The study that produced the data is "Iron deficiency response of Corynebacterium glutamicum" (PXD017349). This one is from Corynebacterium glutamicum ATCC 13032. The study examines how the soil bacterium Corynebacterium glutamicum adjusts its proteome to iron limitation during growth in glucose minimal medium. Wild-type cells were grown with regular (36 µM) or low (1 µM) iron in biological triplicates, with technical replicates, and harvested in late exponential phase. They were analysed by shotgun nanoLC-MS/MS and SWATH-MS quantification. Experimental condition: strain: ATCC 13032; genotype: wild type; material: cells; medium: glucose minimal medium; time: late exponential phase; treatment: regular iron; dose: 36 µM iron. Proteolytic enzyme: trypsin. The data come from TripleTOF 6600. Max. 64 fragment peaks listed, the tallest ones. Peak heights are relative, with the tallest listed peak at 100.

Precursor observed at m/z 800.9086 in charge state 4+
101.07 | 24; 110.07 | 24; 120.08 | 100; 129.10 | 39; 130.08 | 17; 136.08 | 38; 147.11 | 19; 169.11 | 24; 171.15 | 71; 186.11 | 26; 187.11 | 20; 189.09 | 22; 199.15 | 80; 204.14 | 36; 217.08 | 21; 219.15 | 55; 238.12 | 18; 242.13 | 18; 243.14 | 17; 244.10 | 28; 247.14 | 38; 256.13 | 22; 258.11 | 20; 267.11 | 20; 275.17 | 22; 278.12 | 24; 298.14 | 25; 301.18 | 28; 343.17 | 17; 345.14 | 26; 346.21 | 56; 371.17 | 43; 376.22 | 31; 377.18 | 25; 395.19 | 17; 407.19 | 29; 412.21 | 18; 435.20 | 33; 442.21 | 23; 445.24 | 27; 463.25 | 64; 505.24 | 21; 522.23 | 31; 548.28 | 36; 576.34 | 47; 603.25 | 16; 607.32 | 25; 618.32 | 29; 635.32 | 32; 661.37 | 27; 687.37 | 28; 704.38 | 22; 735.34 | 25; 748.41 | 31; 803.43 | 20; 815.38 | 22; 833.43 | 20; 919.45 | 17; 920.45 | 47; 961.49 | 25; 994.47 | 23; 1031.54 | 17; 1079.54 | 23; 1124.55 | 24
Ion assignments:
y1+	147.11
y2+	204.14
y3+	275.17
y4+	376.22
y5+	463.25
y6+	576.34
y8+	833.43
y9+	920.45
y26+++	919.45
b2+	199.15
b3+	346.21
y1-H2O+	129.10
y2-NH3+	187.11
y5-H2O+	445.24
y7-NH3+	687.37
a2+	171.15
int. SPA-H2O	238.12
int. SPA	256.13
int. SEQ	345.14
int. YNV	377.18
int. PAEH	435.20
int. PAEHIL	661.37
immonium Q	101.07
immonium H	110.07
immonium F	120.08
immonium Y	136.08
Top candidate: VVFVENYNVSPAEHILPASDVSEQISTAGK
Probability: 90%
Modifications: none
Chemical formula: C142H222N36O48
Calculated monoisotopic mass: 3199.6037 Da
Mass error: +0.5 ppm
Share of listed intensity explained: 50%
Bond coverage: 11 of 29
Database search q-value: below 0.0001
Protein match: Alpha-1,4 glucan phosphorylase (Cgl1308, Q8NQW4)
Taxon: Corynebacterium glutamicum
Measured neutral mass: 3199.605 Da